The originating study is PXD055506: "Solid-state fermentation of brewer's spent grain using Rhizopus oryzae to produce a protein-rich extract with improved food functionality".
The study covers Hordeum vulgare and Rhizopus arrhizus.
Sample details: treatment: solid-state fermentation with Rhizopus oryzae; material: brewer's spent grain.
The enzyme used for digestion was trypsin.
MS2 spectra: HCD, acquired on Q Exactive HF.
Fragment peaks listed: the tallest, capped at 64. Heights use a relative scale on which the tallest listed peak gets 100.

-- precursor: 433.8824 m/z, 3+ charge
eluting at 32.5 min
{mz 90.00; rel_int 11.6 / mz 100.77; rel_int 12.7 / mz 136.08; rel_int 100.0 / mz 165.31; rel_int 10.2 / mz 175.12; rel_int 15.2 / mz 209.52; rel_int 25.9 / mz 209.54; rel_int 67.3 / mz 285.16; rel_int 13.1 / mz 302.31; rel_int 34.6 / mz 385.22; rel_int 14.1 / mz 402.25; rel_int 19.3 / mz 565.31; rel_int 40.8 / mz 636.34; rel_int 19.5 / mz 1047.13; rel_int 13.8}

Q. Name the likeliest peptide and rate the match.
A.
#1 NGLESYAYNLR [very high]

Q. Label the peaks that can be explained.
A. 175.12 y1 | 402.25 y3 | 565.31 y4 | 636.34 y5 | 285.16 b3 | 385.22 y3-NH3 | 136.08 imm(Y)

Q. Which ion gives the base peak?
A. The peak at m/z 136.08 comes from imm(Y), that is, the immonium ion of tyrosine.

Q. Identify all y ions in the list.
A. y1, y3, y4 and y5.

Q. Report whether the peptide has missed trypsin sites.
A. Zero.

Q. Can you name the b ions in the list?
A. b3.